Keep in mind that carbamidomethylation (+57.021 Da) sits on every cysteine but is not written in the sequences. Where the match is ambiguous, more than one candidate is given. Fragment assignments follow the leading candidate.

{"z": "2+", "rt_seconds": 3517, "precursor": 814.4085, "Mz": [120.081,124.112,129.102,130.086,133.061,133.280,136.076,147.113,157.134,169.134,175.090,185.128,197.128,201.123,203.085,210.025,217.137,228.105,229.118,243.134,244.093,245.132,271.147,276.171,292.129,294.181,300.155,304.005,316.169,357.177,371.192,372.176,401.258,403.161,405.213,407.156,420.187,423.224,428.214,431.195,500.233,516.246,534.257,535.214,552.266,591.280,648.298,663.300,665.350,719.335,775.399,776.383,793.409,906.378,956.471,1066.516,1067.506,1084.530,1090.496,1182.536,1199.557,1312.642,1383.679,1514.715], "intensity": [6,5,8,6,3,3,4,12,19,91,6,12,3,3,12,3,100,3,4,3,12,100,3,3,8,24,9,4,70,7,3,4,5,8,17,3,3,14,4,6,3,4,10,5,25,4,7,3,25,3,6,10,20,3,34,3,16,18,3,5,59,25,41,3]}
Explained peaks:
147.113 → y(1)
294.181 → y(2)
423.224 → y(3)
552.266 → y(4)
665.350 → y(5)
793.409 → y(6)
956.471 → y(7)
1084.530 → y(8)
1199.557 → y(9)
1312.642 → y(10)
1383.679 → y(11)
1514.715 → y(12)
245.132 → b(2)
316.169 → b(3)
129.102 → y(1)-H2O
130.086 → y(1)-NH3
276.171 → y(2)-H2O
405.213 → y(3)-H2O
534.257 → y(4)-H2O
775.399 → y(6)-H2O
776.383 → y(6)-NH3
1066.516 → y(8)-H2O
1067.506 → y(8)-NH3
1182.536 → y(9)-NH3
591.280 → y(9)-H2O²⁺
217.137 → a(2)
157.134 → int. AL-CO
175.090 → int. MA-CO
185.128 → int. AL
201.123 → int. LD-CO
203.085 → int. MA
229.118 → int. LD
243.134 → int. LE
244.093 → int. DQ
292.129 → int. QY
300.155 → int. ALD
357.177 → int. LDQ
371.192 → int. QLE
372.176 → int. LEE
407.156 → int. DQY
420.187 → int. QYQ
428.214 → int. ALDQ
431.195 → int. MALD
500.233 → int. QLEE
535.214 → int. DQYQ
120.081 → F immonium
136.076 → Y immonium
Peptide call: LMALDQYQLEEFK
Probability correct: 99%
Modified residues: none
Molecular formula: C74H114N16O23S
Monoisotopic mass: 1626.7963 Da
Mass error: +3.7 ppm
Backbone bonds with an ion: 12 of 12
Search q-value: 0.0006
Protein: NACHT, LRR and PYD domains-containing protein 13 (NLRP13, Q86W25)
Measured neutral mass: 1626.802 Da
Residues the ladder does not order: none

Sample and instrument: This one is from Homo sapiens. Experimental condition: material: oocyte (single cell); time: metaphase II; treatment: in vitro maturation. Digestion was done with trypsin. Run on Q Exactive HF, fragmented with HCD.